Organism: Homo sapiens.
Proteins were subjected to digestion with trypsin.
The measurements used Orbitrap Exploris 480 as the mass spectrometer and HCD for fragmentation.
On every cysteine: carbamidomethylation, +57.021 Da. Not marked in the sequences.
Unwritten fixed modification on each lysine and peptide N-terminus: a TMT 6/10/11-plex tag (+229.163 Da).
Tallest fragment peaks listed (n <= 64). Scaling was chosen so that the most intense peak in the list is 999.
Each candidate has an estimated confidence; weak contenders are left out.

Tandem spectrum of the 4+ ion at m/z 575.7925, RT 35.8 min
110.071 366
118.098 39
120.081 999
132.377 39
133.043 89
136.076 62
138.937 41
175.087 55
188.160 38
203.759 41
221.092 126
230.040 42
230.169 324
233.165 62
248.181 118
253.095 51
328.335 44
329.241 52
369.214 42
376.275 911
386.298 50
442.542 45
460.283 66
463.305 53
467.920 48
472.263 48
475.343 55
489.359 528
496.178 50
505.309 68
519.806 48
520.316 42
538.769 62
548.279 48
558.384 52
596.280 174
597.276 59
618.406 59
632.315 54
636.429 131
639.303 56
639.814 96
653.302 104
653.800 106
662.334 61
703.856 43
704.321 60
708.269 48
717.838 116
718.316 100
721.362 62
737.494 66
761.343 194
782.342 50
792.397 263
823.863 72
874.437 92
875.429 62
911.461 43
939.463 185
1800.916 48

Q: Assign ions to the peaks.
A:
| m/z | ion |
|---|---|
| 376.275 | y(1) |
| 489.359 | y(2) |
| 636.429 | y(3) |
| 329.241 | b(1) |
| 460.283 | b(2) |
| 721.362 | b(4) |
| 792.397 | b(5) |
| 939.463 | b(6) |
| 538.769 | b(7) 2+ |
| 596.280 | b(8) 2+ |
| 653.302 | b(9) 2+ |
| 782.342 | b(11) 2+ |
| 823.863 | b(12)-H2O 2+ |
| 253.095 | internal HD |
| 496.178 | internal HDNE |
| 110.071 | imm. H |
| 120.081 | imm. F |
| 133.043 | imm. C(cam) |
| 230.169 | tag ion |
| 653.800 | b(9) 2+ isotope |

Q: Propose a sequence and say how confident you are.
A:
1) VMCTAFHDNEETFLK, 0.99

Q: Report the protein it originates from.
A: Albumin (ALB, P02768), residues 146 to 160.